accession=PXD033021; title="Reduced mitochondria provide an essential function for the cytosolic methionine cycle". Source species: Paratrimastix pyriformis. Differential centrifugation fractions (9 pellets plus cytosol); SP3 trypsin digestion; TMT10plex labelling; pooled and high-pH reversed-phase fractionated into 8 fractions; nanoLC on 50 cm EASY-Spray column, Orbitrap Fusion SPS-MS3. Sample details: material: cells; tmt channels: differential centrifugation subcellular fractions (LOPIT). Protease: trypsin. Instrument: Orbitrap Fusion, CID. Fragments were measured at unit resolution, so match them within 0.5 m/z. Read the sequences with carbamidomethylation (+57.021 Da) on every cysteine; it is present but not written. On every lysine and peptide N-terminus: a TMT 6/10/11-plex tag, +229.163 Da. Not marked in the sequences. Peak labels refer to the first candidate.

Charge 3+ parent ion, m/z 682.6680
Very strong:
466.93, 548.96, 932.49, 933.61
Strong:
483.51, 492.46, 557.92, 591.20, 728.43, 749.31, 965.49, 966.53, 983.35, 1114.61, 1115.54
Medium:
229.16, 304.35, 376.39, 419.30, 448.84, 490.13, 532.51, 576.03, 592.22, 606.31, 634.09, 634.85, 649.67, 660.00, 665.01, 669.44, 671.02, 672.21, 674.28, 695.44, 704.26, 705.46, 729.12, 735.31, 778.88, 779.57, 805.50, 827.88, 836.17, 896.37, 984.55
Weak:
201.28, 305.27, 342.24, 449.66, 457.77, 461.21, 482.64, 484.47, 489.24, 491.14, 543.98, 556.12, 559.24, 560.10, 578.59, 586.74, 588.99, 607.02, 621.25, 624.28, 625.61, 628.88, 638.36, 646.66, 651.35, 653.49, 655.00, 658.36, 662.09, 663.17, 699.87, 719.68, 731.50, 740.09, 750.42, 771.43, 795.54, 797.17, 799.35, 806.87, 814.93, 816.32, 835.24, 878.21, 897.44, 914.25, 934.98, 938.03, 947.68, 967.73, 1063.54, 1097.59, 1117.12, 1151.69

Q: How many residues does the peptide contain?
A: Length: 16 residues.

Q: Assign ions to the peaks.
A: y8 at 932.49; y8^2 at 466.93; b8-18^2 at 548.96; y8 13C at 933.61; b7-18 at 965.49; b8 at 1114.61; b7^2 at 492.46; b8^2 at 557.92; b7-18 13C at 966.53; y5 at 591.20; b11^2 at 728.43; b7 at 983.35; b5 at 749.31; y9^2 at 532.51; b7 13C at 984.55; y4 at 490.13; b13-18^2 at 805.50; y6 at 704.26; y3 at 419.30; b9^2 at 606.31; b6 at 896.37; y5 13C at 592.22; b6 13C at 897.44; y7 at 835.24; b3 at 621.25; y4 13C at 491.14; y9 at 1063.54; b5 13C at 750.42

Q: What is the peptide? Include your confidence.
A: LYDGAFSMPMITADER
Probability correct: 0.99

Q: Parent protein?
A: Uncharacterized protein (PAPYR_5160, A0ABQ8UQA3), residues 94 to 109.

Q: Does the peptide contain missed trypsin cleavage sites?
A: Missed cleavages: none.

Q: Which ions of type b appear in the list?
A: b3, b5, b6, b7, b8, b9 and b11.

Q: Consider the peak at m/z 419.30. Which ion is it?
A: You are looking at y3 at m/z 419.30, which corresponds to the last 3 residues (DER), charge 1+.